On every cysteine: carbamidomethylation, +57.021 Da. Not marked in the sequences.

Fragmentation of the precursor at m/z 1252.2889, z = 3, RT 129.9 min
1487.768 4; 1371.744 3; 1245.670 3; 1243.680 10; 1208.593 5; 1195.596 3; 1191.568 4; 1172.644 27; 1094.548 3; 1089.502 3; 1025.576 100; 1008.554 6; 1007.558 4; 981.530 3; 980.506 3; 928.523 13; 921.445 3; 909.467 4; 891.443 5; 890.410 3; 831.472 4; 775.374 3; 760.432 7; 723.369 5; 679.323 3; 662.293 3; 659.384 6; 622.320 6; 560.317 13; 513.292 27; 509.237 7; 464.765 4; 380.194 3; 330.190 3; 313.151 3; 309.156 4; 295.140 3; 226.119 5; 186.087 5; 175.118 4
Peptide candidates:
#1 NANPPNAELTSVANTPQSYWLDQAFPPATVGGTVAR	90%
Modifications: none; Formula: C166H252N46O54; Error: +1.6 ppm; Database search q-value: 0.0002; Neutral mass: 3753.845 Da; Order not shown by the fragments: N1-A2, N3-A7, E8-L9, T10-V12, A13-D22, G31-A35
Interpreted peaks: 1025.576 (y11), 513.292 (y11^2), 1172.644 (y12), 560.317 (y6), 928.523 (y10), 1243.680 (y13), 509.237 (internal-PPNAE), 760.432 (y8), 1008.554 (y11-NH3), 622.320 (internal-PPNAEL), 659.384 (y7), 226.119 (internal-PQ), 186.087 (b2), 1208.593 (b12), 831.472 (y9), 309.156 (internal-NPP), 464.765 (y10^2), 1191.568 (b12-NH3), 175.118 (y1), 1007.558 (y11-H2O), 295.140 (internal-NTP-H2O), 1371.744 (y14), 662.293 (b7-NH3), 313.151 (internal-NTP), 679.323 (b7), 921.445 (b9), 380.194 (internal-ANPP), 775.374 (internal-PQSYWL)

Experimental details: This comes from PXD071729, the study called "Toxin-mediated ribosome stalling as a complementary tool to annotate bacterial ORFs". The sample was obtained from Mycobacterium tuberculosis H37Rv. Proteolytic enzyme: trypsin. Data were collected on Orbitrap Eclipse.